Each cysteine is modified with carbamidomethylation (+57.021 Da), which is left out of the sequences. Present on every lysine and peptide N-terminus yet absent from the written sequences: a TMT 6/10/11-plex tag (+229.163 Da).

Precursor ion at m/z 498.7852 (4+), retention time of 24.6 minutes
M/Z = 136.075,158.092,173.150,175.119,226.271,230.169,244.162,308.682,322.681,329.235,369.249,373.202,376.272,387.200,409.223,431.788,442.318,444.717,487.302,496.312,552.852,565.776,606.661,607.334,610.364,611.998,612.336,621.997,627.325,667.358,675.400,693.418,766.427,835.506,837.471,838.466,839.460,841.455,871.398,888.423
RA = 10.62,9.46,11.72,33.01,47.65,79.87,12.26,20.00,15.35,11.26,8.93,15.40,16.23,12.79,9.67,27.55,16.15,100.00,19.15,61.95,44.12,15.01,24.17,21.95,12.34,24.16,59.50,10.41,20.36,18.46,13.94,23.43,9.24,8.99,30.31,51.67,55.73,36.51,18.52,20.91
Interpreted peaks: y1 +K 376.272 | y3^2+ +EK 431.788 | y4^2+ +E 496.312 | y5^2+ +I 552.852 | y6^2+ +D 610.364 | b3^2+ +REE 322.681 | b4^2+ +E 387.200 | b5 +D 888.423 | b5^2+ 444.717 | b7^2+ +IE 565.776 | y4-H2O^2+ 487.302 | b3-NH3 627.325 | b5-NH3 871.398 | tag ion 230.169
Shortlist: {"REEEDIEEKK": "99%"}
Cleavages seen: 6 of 9
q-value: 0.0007
Order taken from the database: R1-E3, E8-K9

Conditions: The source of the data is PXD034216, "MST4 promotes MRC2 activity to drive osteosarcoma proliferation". Derived from Homo sapiens. Sample conditions: strain: SaOS-2; material: osteosarcoma cells; tmt mix: MST4 overexpression and empty vector control, three replicates each. The digest was prepared with trypsin. The instrument in this experiment was Orbitrap Fusion; ions were fragmented by HCD.